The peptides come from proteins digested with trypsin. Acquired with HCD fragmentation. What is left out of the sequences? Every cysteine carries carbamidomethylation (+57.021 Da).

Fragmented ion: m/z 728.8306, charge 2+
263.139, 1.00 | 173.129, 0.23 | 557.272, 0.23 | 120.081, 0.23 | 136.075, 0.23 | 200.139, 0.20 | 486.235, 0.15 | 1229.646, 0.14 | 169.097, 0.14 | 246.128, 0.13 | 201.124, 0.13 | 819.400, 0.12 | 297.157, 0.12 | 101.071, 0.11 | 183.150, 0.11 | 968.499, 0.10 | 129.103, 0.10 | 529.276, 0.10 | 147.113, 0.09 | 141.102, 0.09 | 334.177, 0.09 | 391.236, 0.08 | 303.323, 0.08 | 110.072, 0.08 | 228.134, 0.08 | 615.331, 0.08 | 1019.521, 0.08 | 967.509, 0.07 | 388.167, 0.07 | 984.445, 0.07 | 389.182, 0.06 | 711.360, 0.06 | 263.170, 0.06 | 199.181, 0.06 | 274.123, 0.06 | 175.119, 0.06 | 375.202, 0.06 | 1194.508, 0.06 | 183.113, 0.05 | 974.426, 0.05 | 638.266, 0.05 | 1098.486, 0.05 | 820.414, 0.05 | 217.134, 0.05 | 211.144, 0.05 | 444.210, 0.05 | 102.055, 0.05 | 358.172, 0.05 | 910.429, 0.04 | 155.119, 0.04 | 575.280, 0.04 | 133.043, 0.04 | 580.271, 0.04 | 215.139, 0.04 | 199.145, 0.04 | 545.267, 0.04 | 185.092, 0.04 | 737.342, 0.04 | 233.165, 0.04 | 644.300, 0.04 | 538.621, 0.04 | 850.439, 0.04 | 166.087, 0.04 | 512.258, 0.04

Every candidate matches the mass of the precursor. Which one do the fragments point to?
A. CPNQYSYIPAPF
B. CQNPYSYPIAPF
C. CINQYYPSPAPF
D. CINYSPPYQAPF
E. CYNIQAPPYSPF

CINYSPPYQAPF, listed as D.

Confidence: high, 99%
Fragment matches: imm. Q at 101.071, imm. F at 120.081, a1 at 133.043, imm. Y at 136.075, y1 at 166.087, a2 at 246.128, y2 at 263.139, b2 at 274.123, int. QAP at 297.157, y3 at 334.177, b3 at 388.167, int. PYQ at 389.182, int. PPYQ at 486.235, int. PPYQA at 557.272, b5 at 638.266, y7 at 819.400, b10 at 1194.508